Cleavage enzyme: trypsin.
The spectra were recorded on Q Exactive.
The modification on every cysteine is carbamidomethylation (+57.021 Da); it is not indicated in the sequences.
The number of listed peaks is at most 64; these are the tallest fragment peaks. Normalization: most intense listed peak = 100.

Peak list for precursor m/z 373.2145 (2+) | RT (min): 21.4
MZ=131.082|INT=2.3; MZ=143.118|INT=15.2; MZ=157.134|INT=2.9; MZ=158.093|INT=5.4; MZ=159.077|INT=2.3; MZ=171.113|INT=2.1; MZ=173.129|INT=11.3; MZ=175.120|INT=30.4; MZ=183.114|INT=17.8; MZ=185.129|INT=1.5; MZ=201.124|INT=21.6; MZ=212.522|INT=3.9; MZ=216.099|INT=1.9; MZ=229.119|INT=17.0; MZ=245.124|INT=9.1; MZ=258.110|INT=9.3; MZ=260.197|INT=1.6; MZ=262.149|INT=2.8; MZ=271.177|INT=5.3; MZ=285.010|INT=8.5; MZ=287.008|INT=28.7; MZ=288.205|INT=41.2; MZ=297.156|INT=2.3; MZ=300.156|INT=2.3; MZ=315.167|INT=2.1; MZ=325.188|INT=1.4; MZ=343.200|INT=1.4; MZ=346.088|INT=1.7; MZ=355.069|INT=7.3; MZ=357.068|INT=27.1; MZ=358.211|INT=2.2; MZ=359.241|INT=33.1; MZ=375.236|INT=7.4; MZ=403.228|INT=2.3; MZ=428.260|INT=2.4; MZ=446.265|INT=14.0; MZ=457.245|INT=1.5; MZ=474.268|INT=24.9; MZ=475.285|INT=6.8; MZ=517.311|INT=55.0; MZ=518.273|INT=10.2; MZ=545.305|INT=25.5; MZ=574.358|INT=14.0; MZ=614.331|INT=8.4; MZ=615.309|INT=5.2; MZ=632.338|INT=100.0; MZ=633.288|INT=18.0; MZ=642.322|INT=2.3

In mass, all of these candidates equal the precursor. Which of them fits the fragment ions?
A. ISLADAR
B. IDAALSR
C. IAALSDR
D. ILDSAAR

Result: B, IDAALSR. Counting the matched b and y ions gives 4 for A, 7 for B, 3 for C and 2 for D.

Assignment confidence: firm
Explained peaks:
- 157.134: internal AL-CO
- 158.093: y1-NH3
- 175.120: y1
- 185.129: internal AL
- 201.124: a2
- 229.119: b2
- 245.124: y2-NH3
- 258.110: internal DAA
- 262.149: y2
- 300.156: b3
- 343.200: internal AALS
- 358.211: y3-NH3
- 375.236: y3
- 428.260: y4-H2O
- 517.311: y5
- 614.331: y6-H2O
- 615.309: y6-NH3
- 632.338: y6